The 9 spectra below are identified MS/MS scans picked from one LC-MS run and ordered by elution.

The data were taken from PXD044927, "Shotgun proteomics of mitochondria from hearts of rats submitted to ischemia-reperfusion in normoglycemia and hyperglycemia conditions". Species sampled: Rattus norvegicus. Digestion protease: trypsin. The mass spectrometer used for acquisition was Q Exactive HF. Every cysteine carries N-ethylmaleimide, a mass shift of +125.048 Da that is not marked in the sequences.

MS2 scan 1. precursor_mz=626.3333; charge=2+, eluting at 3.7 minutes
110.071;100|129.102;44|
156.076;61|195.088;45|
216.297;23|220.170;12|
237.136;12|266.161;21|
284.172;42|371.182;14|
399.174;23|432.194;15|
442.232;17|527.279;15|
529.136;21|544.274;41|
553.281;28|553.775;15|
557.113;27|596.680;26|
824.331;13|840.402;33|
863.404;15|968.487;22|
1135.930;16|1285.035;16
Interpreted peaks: 284.172 y2; 195.088 b2; 399.174 b4; 527.279 b5; 840.402 b8; 968.487 b9; 553.281 b10^2+; 129.102 y1-H2O; 266.161 y2-H2O; 544.274 b10-H2O^2+; 371.182 a4; 442.232 int KPTD; 110.071 imm H
Potential peptides:
1. HGGFKPTDKHK (0.99)
Explained intensity: 62%
Species: Rattus norvegicus
Measured neutral mass: 1250.652 Da

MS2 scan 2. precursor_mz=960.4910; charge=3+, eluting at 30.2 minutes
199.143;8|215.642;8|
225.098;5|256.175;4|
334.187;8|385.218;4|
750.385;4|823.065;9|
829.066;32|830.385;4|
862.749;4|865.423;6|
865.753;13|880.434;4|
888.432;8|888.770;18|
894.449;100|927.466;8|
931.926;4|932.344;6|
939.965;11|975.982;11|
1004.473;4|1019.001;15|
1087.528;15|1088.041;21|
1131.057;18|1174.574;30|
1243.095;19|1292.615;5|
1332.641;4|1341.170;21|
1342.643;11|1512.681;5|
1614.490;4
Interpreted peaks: 750.385 y7; 1512.681 y14; 939.965 y17^2+; 1019.001 y19^2+; 1087.528 y20^2+; 1131.057 y21^2+; 1174.574 y22^2+; 1243.095 y23^2+; 1292.615 y24^2+; 1341.170 y25^2+; 927.466 y26^3+; 199.143 b2; 1332.641 y25-NH3^2+; 334.187 int PVH
Potential peptides:
1. VVPVHSSHSAPIRPSYSAQEGLGGYQR (0.90)
Explained intensity: 38%
Species: Rattus norvegicus
Measured neutral mass: 2878.451 Da

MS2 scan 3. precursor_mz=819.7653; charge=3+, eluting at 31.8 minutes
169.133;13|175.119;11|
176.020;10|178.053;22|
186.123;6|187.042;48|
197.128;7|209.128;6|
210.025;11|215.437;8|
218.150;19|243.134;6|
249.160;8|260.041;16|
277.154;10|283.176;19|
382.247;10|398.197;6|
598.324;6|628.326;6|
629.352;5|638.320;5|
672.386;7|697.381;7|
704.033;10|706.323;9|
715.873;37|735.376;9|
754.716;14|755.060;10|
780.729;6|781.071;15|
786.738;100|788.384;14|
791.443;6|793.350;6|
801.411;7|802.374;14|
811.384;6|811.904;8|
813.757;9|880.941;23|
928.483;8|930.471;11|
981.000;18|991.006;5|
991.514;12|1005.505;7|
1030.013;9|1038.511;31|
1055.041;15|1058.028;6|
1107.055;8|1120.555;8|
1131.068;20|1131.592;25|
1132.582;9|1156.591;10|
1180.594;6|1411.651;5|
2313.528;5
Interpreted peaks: 218.150 y2; 715.873 y13^2+; 880.941 y16^2+; 930.471 y17^2+; 981.000 y18^2+; 1038.511 y19^2+; 735.376 y20^3+; 1131.068 y21^2+; 786.738 y22^3+; 197.128 b2; 382.247 b4; 598.324 b6; 697.381 b7; 991.006 b19^2+; 1055.041 b20^2+; 1120.555 b21^2+; 788.384 y7-H2O; 1030.013 y19-NH3^2+; 1180.594 b12-H2O; 169.133 a2; 813.757 p-H2O^3+; 283.176 int PGK; 398.197 int PGKD; 991.514 b19^2+ M+1
Potential peptides:
1. VPGKDTVSKDNGIRPSSLEQMAK (0.90)
Explained intensity: 52%
Species: Rattus norvegicus
Measured neutral mass: 2456.274 Da

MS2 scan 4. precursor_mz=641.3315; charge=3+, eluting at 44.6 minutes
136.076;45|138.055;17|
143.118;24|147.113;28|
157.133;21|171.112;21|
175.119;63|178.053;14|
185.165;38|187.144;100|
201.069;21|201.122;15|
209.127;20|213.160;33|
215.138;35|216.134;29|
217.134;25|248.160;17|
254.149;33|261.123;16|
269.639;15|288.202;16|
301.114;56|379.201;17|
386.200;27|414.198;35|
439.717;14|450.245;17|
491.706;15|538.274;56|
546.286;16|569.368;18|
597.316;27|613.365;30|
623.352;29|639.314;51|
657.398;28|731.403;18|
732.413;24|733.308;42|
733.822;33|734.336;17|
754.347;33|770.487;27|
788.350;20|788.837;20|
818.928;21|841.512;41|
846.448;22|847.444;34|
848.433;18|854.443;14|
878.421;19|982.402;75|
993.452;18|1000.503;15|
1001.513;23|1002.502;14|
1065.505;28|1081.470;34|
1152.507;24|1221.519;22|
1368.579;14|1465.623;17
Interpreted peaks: 175.119 y1; 538.274 y4; 269.639 y4^2+; 639.314 y5; 754.347 y6; 982.402 y7; 491.706 y7^2+; 1081.470 y8; 1152.507 y9; 657.398 b7; 841.512 b9; 261.123 y4-NH3^2+
Potential peptides:
1. KTTGLVGLAVCDTPHER (0.99)
Explained intensity: 25%
Species: Rattus norvegicus
Measured neutral mass: 1920.973 Da

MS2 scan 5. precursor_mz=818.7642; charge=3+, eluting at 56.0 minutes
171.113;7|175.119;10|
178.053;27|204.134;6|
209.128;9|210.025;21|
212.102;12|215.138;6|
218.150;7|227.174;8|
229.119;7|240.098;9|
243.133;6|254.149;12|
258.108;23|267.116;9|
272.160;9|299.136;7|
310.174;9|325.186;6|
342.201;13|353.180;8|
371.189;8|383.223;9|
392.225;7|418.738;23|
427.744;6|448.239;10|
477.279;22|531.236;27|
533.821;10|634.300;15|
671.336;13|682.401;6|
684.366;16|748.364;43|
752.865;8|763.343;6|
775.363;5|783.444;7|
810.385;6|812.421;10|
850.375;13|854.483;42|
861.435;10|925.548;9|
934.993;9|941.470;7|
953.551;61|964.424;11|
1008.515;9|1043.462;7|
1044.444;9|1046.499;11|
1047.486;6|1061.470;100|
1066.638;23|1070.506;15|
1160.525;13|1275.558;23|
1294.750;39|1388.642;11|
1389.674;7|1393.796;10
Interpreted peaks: 218.150 y2; 448.239 y4; 634.300 y6; 763.343 y7; 850.375 y8; 964.424 y9; 1061.470 y10; 531.236 y10^2+; 1160.525 y11; 1275.558 y12; 1388.642 y13; 682.401 b7; 783.444 b8; 392.225 b8^2+; 854.483 b9; 427.744 b9^2+; 953.551 b10; 477.279 b10^2+; 1066.638 b11; 533.821 b11^2+; 1294.750 b13; 1393.796 b14; 1043.462 y10-H2O; 1044.444 y10-NH3; 383.223 b8-H2O^2+; 418.738 b9-H2O^2+; 925.548 a10; 171.113 int AV; 212.102 int PN; 227.174 int LL; 229.119 int LD; 254.149 int TAV-H2O; 272.160 int TAV; 299.136 int PNS; 342.201 int LLD
Potential peptides:
1. RLVGQGATAVLLDVPNSEGETEAK (0.99)
Explained intensity: 64%
Species: Rattus norvegicus
Measured neutral mass: 2453.271 Da

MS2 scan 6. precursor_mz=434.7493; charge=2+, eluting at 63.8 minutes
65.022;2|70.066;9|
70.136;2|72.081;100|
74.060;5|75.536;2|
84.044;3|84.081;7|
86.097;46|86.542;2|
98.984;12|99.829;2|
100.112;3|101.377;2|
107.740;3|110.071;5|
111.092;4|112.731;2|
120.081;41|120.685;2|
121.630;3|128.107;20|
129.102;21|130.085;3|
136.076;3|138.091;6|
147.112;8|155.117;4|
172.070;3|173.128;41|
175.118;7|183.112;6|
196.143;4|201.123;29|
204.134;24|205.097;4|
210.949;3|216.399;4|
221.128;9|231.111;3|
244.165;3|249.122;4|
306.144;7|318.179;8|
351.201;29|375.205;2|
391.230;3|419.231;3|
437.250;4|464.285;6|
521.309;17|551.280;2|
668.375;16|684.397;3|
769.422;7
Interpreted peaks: 147.112 y1; 204.134 y2; 351.201 y3; 464.285 y4; 521.309 y5; 668.375 y6; 769.422 y7; 201.123 b2; 129.102 y1-H2O; 130.085 y1-NH3; 183.112 b2-H2O; 173.128 a2; 205.097 int FG; 221.128 int TF-CO; 231.111 int TF-H2O; 249.122 int TF; 306.144 int TFG; 318.179 int FGL; 72.081 imm V; 74.060 imm T; 84.081 imm K-NH3; 86.097 imm L/I; 120.081 imm F
Potential peptides:
1. VTFGLFGK (0.99)
Explained intensity: 77%
Species: Rattus norvegicus
Measured neutral mass: 867.484 Da

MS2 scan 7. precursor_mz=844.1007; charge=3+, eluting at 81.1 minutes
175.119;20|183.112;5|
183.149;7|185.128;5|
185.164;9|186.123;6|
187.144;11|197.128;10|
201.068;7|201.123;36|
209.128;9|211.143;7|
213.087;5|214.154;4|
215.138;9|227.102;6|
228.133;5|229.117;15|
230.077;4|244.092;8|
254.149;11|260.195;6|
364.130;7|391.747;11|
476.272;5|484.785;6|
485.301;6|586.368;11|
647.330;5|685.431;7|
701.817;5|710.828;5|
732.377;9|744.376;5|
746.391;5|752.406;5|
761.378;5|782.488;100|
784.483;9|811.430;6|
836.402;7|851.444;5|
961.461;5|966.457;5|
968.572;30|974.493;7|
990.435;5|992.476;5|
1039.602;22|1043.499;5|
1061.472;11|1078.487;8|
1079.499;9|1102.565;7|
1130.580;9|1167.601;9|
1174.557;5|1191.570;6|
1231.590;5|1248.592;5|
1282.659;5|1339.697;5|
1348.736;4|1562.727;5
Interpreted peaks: 175.119 y1; 586.368 y5; 685.431 y6; 782.488 y7; 391.747 y7^2+; 968.572 y8; 484.785 y8^2+; 1039.602 y9; 1339.697 y13; 1078.487 b9; 1191.570 b10; 1248.592 b11; 710.828 b13^2+; 1562.727 b15; 476.272 y8-NH3^2+; 974.493 y18-H2O^2+; 990.435 b8-NH3; 1061.472 b9-NH3; 1174.557 b10-NH3; 1231.590 b11-NH3; 701.817 b13-H2O^2+; 214.154 a2; 185.128 int AL; 187.144 int TI-CO; 197.128 int PV; 215.138 int TI; 228.133 int VQ; 230.077 int GDG; 244.092 int DGA; 1079.499 b9 M+1
Potential peptides:
1. QIEGHTICALGDGAAWPVQGLIR (0.90)
Explained intensity: 58%
Species: Rattus norvegicus
Measured neutral mass: 2529.280 Da

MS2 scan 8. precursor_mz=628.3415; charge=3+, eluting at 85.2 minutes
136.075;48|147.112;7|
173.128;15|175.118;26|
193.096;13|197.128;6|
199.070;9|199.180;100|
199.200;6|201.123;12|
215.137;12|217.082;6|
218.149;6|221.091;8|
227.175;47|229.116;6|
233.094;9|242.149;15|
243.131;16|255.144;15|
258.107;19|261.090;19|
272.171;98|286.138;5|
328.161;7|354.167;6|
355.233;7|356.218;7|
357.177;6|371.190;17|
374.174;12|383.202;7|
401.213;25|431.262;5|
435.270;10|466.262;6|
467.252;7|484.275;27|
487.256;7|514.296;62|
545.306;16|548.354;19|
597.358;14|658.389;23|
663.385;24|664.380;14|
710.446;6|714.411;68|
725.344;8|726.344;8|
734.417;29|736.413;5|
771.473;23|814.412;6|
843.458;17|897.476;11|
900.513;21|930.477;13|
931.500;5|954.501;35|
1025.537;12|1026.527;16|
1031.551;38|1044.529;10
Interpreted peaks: 175.118 y1; 272.171 y2; 401.213 y3; 514.296 y4; 714.411 y6; 843.458 y7; 930.477 y8; 1044.529 y9; 227.175 b2; 355.233 b3; 484.275 b4; 597.358 b5; 710.446 b6; 255.144 y2-NH3; 383.202 y3-H2O; 1026.527 y9-H2O; 466.262 b4-H2O; 467.252 b4-NH3; 199.180 a2; 173.128 int SL-CO; 199.070 int SE-H2O; 201.123 int SL; 215.137 int EI-CO; 217.082 int SE; 243.131 int EI; 258.107 int QE; 356.218 int EIL; 357.177 int LEN
Potential peptides:
1. LLQEILENSESLLEPR (0.99)
Explained intensity: 57%
Species: Rattus norvegicus
Measured neutral mass: 1882.003 Da
Probable co-eluting peptide: IQEGVESLAGYADIFLR [z=3] - 242.149 b2; 371.190 b3; 435.270 y3; 548.354 y4; 734.417 y6; 897.476 y7; 954.501 y8; 1025.537 y9

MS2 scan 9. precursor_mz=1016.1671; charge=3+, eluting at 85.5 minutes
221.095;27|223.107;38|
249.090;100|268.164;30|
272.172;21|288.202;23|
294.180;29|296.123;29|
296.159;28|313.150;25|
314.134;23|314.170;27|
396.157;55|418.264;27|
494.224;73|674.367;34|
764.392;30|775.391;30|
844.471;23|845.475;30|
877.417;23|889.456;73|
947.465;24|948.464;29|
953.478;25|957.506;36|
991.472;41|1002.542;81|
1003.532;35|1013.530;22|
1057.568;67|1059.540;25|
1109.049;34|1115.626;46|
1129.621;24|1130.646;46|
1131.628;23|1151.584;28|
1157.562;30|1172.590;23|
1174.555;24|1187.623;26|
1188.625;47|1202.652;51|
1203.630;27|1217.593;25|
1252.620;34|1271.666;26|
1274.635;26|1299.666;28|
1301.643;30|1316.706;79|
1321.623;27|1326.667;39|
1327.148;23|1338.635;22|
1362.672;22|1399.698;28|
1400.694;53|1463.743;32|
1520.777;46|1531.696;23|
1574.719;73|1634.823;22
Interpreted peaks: 294.180 y2; 845.475 y6; 1057.568 y8; 1172.590 y9; 1301.643 y10; 1400.694 y11; 1151.584 y19^2+; 1252.620 y21^2+; 1399.698 y23^2+; 249.090 b2; 396.157 b3; 221.095 a2; 764.392 int PDKFYI
Potential peptides:
1. M[+15.9949]TFFSDGELVFKDIVEDPDKFYIFK (0.90)
Explained intensity: 23%
Measured neutral mass: 3045.479 Da